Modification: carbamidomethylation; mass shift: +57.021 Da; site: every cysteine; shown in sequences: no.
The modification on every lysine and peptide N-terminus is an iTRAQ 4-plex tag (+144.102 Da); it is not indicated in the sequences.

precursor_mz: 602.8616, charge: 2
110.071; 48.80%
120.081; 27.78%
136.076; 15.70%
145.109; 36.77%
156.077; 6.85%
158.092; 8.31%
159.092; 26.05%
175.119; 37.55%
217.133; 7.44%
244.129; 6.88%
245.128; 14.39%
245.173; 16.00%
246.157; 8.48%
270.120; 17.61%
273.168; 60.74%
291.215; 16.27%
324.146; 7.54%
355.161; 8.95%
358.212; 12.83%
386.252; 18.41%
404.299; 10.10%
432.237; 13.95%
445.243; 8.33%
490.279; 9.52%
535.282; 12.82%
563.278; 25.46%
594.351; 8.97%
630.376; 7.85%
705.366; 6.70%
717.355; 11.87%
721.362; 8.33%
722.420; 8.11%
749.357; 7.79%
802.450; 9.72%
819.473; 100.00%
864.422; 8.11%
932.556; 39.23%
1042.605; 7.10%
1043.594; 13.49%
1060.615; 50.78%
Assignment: QLPFLSSLR [0.99]
Formula: C53[13C]3H93N14[15N]O14
Theoretical neutral mass: 1203.7097 Da
Explained intensity: 55%
Bond coverage: 5 of 8
Protein: Spermatogenesis-associated protein 20 (Spata20, Q80YT5)
Order not shown by the fragments: L5-L8
Assignments:
y7+ 819.47
b1+ 273.17
y8+ 932.56
y1+ 175.12
cleaved tag 145.11
Imm-F 120.08
b2+ 386.25
a1+ 245.17
int(PF) 245.13
y3-NH3+ 358.21
y7-NH3+ 802.45
p-NH3++ 594.35
y4-NH3+ 445.24
y1-NH3+ 158.09
y6+ 722.42
b4+ 630.38
int(PF-CO) 217.13

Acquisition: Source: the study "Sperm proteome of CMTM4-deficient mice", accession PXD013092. Taxon: Mus musculus. Recorded for this sample: material: sperm; itraq mix: Cmtm4 knockout and wild type. The protease here was trypsin. The peptides were measured on Q Exactive.